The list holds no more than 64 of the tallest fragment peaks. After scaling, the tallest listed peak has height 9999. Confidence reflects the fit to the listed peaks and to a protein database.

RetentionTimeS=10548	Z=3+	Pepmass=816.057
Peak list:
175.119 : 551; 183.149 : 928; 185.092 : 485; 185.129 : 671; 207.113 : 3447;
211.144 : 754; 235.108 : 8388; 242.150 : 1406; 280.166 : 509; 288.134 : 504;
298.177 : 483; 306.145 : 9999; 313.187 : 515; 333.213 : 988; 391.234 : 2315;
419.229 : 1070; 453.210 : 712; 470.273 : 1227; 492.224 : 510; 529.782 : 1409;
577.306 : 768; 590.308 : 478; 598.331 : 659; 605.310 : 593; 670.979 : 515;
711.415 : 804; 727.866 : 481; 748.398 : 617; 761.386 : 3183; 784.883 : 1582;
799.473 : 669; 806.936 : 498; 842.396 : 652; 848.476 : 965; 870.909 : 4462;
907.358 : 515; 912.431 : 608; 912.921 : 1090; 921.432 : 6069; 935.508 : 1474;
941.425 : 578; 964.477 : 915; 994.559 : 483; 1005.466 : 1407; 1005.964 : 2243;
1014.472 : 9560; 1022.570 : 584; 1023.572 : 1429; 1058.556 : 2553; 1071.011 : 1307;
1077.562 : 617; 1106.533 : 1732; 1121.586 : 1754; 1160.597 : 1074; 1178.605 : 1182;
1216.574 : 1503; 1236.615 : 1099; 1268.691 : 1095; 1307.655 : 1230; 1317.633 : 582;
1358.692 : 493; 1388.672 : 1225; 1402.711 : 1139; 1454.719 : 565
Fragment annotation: 185.129: int AI, 207.113: a2, 235.108: b2, 242.150: int LQ, 288.134: b3-H2O, 306.145: b3, 333.213: y3, 391.234: a4, 419.229: b4, 470.273: y4, 598.331: y5, 605.310: b5, 711.415: y6, 727.866: y12++, 784.883: y13++, 842.396: y14++, 848.476: y7, 870.909: y15++, 912.431: y16-H2O++, 912.921: y16-NH3++, 921.432: y16++, 935.508: y8, 1005.466: y17-H2O++, 1005.964: y17-NH3++, 1014.472: y17++, 1071.011: y18++, 1106.533: y19++, 1121.586: y9, 1236.615: y10, 1307.655: y11, 1454.719: y12
Best match: YAAIWTGDNFADWSHLQHSVK
How sure: near certain, 99%
Competing matches: none
Modified residues: none; Formula: C113H156N30O32; Calculated mass: 2445.1502 Da; Intensity explained: 70%; Bonds covered: 17 of 20; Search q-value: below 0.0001; Organism: Drosophila melanogaster; Measured neutral mass: 2445.149 Da

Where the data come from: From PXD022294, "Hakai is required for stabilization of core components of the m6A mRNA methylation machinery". The specimen is from Drosophila melanogaster. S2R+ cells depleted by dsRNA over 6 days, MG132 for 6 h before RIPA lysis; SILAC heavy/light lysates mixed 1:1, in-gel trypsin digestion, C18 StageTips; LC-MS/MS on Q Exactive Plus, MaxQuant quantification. Protease for the digest: trypsin. Fragmentation: HCD; instrument: Q Exactive Plus.